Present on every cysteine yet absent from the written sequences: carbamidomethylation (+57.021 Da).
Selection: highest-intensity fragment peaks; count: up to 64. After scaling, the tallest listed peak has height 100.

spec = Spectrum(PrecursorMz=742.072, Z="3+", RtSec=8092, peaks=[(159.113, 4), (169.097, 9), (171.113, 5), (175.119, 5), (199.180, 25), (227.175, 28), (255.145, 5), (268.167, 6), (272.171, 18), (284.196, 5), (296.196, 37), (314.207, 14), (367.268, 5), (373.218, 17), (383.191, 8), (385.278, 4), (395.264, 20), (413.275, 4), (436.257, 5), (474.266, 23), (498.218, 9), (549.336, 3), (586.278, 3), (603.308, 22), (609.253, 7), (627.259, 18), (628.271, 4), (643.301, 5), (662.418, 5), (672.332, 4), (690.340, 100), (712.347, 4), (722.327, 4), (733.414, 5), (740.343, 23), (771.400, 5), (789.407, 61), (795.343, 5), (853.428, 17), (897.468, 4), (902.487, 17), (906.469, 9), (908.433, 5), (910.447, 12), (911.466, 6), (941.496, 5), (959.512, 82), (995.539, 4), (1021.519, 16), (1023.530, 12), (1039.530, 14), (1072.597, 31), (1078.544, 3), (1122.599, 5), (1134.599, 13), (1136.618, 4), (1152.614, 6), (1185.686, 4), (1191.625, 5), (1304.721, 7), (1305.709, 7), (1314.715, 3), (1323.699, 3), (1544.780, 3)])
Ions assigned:
| m/z | ion |
|---|---|
| 169.097 | internal PA |
| 171.113 | internal AV |
| 175.119 | y1 |
| 199.180 | a2 |
| 227.175 | b2 |
| 255.145 | y2-NH3 |
| 268.167 | internal VPA |
| 272.171 | y2 |
| 284.196 | internal ILG |
| 296.196 | b3-H2O |
| 314.207 | b3 |
| 373.218 | y3 |
| 383.191 | internal PAVD |
| 385.278 | a4 |
| 395.264 | b4-H2O |
| 413.275 | b4 |
| 474.266 | y4 |
| 498.218 | internal PAVDD |
| 586.278 | y5-NH3 |
| 603.308 | y5 |
| 627.259 | internal PAVDDE |
| 662.418 | b7-H2O |
| 672.332 | y6-H2O |
| 690.340 | y6 |
| 771.400 | y7-H2O |
| 789.407 | y7 |
| 897.468 | y17-H2O 2+ |
| 902.487 | y8 |
| 906.469 | y17 2+ |
| 941.496 | y9-H2O |
| 959.512 | y9 |
| 1021.519 | b10-H2O |
| 1039.530 | b10 |
| 1072.597 | y10 |
| 1134.599 | b11-H2O |
| 1152.614 | b11 |
| 1185.686 | y11 |
| 1314.715 | y12 |
| 1544.780 | y14 |
Best candidate: ILSVPAVDDEILGLVSETTPR (high)
PTMs: none | Molecular formula: C98H166N24O34 | Calculated mass: 2223.1998 Da | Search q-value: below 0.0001 | Neutral mass: 2223.194 Da

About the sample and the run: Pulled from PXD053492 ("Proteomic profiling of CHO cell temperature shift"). The sample originates from Cricetulus griseus. Protease for the digest: trypsin. The peptide ions were fragmented by HCD; the mass spectrometer was Orbitrap Eclipse.